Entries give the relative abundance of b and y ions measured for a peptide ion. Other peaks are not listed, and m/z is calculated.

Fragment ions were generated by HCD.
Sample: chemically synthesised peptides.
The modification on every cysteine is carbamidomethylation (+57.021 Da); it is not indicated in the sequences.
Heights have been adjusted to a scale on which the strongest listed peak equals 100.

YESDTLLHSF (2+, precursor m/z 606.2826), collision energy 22
	166.0863	6.0 "y1"
	253.1183	4.0 "y2"
	293.1132	58.0 "b2"
	380.1452	6.0 "b3"
	390.1772	11.0 "y3"
	480.2271	2.0 "b8^2"
	495.1722	3.0 "b4"
	503.2613	8.0 "y4"
	523.7431	3.0 "b9^2"
	596.2198	2.0 "b5"
	616.3453	5.0 "y5"
	709.3039	1.0 "b6"
	717.3930	7.0 "y6"
	822.3880	1.0 "b7"
	832.4199	9.0 "y7"
	919.4520	100.0 "y8"
	959.4469	4.0 "b8"
	1046.4789	2.0 "b9"
	1048.4945	11.0 "y9"

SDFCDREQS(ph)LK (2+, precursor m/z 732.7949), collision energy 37
	147.1128	74.0 "y1"
	203.0663	38.0 "b2"
	260.1969	33.0 "y2"
	350.1347	20.0 "b3"
	510.1653	5.0 "b4"
	684.2964	100.0 "y5"
	781.2933	20.0 "b6"
	910.3359	24.0 "b7"
	1038.3945	28.0 "b8"

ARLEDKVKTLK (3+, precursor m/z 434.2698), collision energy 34
	147.1128	47.0 "y1"
	228.1455	12.0 "b2"
	260.1969	14.0 "y2"
	294.7076	3.0 "y5^2"
	341.2296	9.0 "b3"
	358.7551	8.0 "y6^2"
	361.2445	28.0 "y3"
	406.7349	17.0 "b7^2"
	416.2686	8.0 "y7^2"
	470.2722	37.0 "b4"
	470.7823	15.0 "b8^2"
	489.3395	36.0 "y4"
	521.3062	10.0 "b9^2"
	537.3319	4.0 "y9^2"
	577.8482	18.0 "b10^2"
	585.2991	100.0 "b5"
	588.4079	27.0 "y5"
	713.3940	49.0 "b6"
	812.4625	14.0 "b7"
	831.5298	2.0 "y7"
	940.5574	7.0 "b8"

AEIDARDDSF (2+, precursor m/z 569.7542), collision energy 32
	166.0863	21.0 "y1"
	201.0870	64.0 "b2"
	253.1183	8.0 "y2"
	314.1711	2.0 "b3"
	469.7143	4.0 "y8^2"
	639.2733	9.0 "y5"
	656.3362	1.0 "b6"
	710.3104	65.0 "y6"
	825.3373	100.0 "y7"
	886.3901	13.0 "b8"
	938.4214	86.0 "y8"
	973.4221	11.0 "b9"
	1067.4640	6.0 "y9"

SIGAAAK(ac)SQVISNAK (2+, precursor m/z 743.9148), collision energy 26
	147.1128	6.0 "y1"
	201.1234	14.0 "b2"
	218.1499	8.0 "y2"
	258.1448	27.0 "b3"
	329.1819	21.0 "b4"
	332.1928	10.0 "y3"
	400.2191	16.0 "b5"
	419.2249	58.0 "y4"
	471.2562	9.0 "b6"
	508.7904	7.0 "y9^2"
	532.3090	31.0 "y5"
	544.3090	11.0 "y10^2"
	579.8275	15.0 "y11^2"
	615.3461	8.0 "y12^2"
	631.3774	16.0 "y6"
	635.3435	3.0 "b13^2"
	641.3617	15.0 "b7"
	643.8568	36.0 "y13^2"
	700.3988	5.0 "y14^2"
	728.3937	4.0 "b8"
	759.4359	20.0 "y7"
	846.4680	100.0 "y8"
	856.4523	4.0 "b9"
	955.5208	11.0 "b10"
	1016.5735	63.0 "y9"
	1068.6047	9.0 "b11"
	1087.6106	75.0 "y10"
	1155.6368	3.0 "b12"
	1158.6477	58.0 "y11"
	1229.6848	5.0 "y12"
	1269.6797	3.0 "b13"
	1286.7063	36.0 "y13"
	1340.7168	2.0 "b14"

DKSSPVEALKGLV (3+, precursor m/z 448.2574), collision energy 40
	118.0863	38.0 "y1"
	231.1703	11.0 "y2"
	244.1292	52.0 "b2"
	258.1266	3.0 "b5^2"
	331.1612	23.0 "b3"
	416.2867	49.0 "y4"
	418.1932	100.0 "b4"
	515.2460	27.0 "b5"
	528.2902	2.0 "b10^2"
	529.3708	14.0 "y5"
	600.4079	11.0 "y6"
	614.3144	8.0 "b6"
	729.4505	8.0 "y7"
	743.3570	4.0 "b7"
	814.3941	2.0 "b8"

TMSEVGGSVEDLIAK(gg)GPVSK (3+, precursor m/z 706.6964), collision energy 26
	147.1128	5.0 "y1"
	233.0954	30.0 "b2"
	234.1448	9.0 "y2"
	320.1275	7.0 "b3"
	400.7349	5.0 "y7^2"
	430.2660	9.0 "y4"
	449.1701	10.0 "b4"
	457.2769	3.0 "y8^2"
	487.2875	33.0 "y5"
	548.2385	7.0 "b5"
	571.3324	2.0 "y10^2"
	605.2599	1.0 "b6"
	635.8537	2.0 "y11^2"
	685.3879	4.0 "y12^2"
	728.9039	5.0 "y13^2"
	729.4254	20.0 "y6"
	757.4147	10.0 "y14^2"
	785.9254	52.0 "y15^2"
	800.4625	39.0 "y7"
	835.4596	40.0 "y16^2"
	899.9809	10.0 "y17^2"
	913.5466	16.0 "y8"
	943.4969	100.0 "y18^2"
	1009.0172	2.0 "y19^2"
	1026.6306	4.0 "y9"
	1092.4514	5.0 "b11"
	1141.6576	8.0 "y10"
	1205.5354	2.0 "b12"
	1270.7002	7.0 "y11"
	1369.7686	2.0 "y12"

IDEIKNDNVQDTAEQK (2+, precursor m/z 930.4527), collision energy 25
	147.1128	10.5 "y1"
	229.1183	14.7 "b2"
	275.1714	36.8 "y2"
	358.1609	82.1 "b3"
	404.2140	18.9 "y3"
	471.2449	42.1 "b4"
	475.2511	20.0 "y4"
	576.2988	61.0 "y5"
	599.3399	12.6 "b5"
	691.3257	27.4 "y6"
	693.3308	5.3 "b12^2"
	695.3339	73.7 "y12^2"
	713.3828	21.1 "b6"
	728.8494	2.1 "b13^2"
	751.8759	71.6 "y13^2"
	793.3707	7.4 "b14^2"
	816.3972	97.9 "y14^2"
	819.3843	37.9 "y7"
	828.4098	32.6 "b7"
	857.4000	10.5 "b15^2"
	873.9106	26.3 "y15^2"
	918.4527	15.8 "y8"
	942.4527	9.5 "b8"
	1032.4956	36.8 "y9"
	1041.5211	22.1 "b9"
	1147.5226	26.3 "y10"
	1169.5797	15.8 "b10"
	1261.5656	100.0 "y11"
	1284.6067	34.7 "b11"
	1385.6543	6.3 "b12"
	1389.6605	42.1 "y12"
	1456.6914	12.6 "b13"
	1502.7445	2.1 "y13"
	1585.7340	27.4 "b14"
	1713.7926	5.3 "b15"

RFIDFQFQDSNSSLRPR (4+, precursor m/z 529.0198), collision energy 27
	175.1190	2.0 "y1"
	272.1717	2.0 "y2"
	304.1768	1.0 "b2"
	340.1818	4.0 "b5^2"
	358.2141	2.0 "y6^2"
	387.1987	2.0 "y10^3"
	404.2110	3.0 "b6^2"
	415.2356	3.0 "y7^2"
	417.2609	8.0 "b3"
	436.2215	6.0 "y11^3"
	458.7516	24.0 "y8^2"
	477.7452	3.0 "b7^2"
	516.2651	71.0 "y9^2"
	532.2878	58.0 "b4"
	580.2944	80.0 "y10^2"
	653.8286	100.0 "y11^2"
	679.3562	29.0 "b5"
	717.8578	4.0 "y12^2"
	807.4148	38.0 "b6"
	954.4832	6.0 "b7"

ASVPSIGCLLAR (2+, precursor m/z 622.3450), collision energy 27
	159.0764	1.0 "b2"
	246.1561	1.0 "y2"
	258.1448	1.0 "b3"
	493.7762	100.0 "y9^2"
	543.3104	8.0 "y10^2"
	632.3549	2.0 "y5"
	689.3763	13.0 "y6"
	802.4604	6.0 "y7"
	889.4924	8.0 "y8"
	986.5452	38.0 "y9"